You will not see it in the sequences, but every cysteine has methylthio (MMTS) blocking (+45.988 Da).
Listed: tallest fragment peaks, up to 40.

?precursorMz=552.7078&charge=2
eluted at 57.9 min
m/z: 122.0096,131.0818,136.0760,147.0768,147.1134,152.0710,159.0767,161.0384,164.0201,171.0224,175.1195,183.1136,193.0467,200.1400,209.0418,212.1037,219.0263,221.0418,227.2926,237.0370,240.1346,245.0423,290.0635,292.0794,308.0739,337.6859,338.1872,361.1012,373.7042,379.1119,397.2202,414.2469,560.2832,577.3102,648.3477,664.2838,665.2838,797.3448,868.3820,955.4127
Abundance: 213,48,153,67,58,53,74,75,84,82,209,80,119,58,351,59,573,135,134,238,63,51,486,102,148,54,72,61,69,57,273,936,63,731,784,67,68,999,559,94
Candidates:
1. CSACAYPAAR [99%]
Modifications: only the fixed ones | Precursor error: -0.9 ppm | Explained intensity: 86% | Backbone bonds with an ion: 7 of 9 | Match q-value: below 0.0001 | Observed mass: 1103.401 Da | Order taken from the database: P7-A9
Ions assigned: 797.3448 = y7, 414.2469 = y4, 648.3477 = y6, 577.3102 = y5, 219.0263 = b2-H2O, 868.3820 = y8, 290.0635 = b3-H2O, 209.0418 = a2, 397.2202 = y4-NH3, 237.0370 = b2, 122.0096 = a1, 175.1195 = y1, 136.0760 = Imm-Y, 308.0739 = b3, 221.0418 = int. AC, 193.0467 = int. AC-CO, 292.0794 = int. ACA, 955.4127 = y9, 159.0767 = int. SA, 560.2832 = y5-NH3, 240.1346 = int. PAA, 379.1119 = int. SACA, 131.0818 = int. SA-CO

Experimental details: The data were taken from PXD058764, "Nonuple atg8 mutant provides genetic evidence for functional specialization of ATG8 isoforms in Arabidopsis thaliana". The origin of the sample is Arabidopsis thaliana. The sample: strain: Col-0; material: seedlings, 7-day-old; extract: streptavidin pull-down of biotinylated proteins, on-bead trypsin digest. The protein sample was treated with trypsin for digestion. Instrument = Orbitrap Exploris 480; fragmentation = HCD.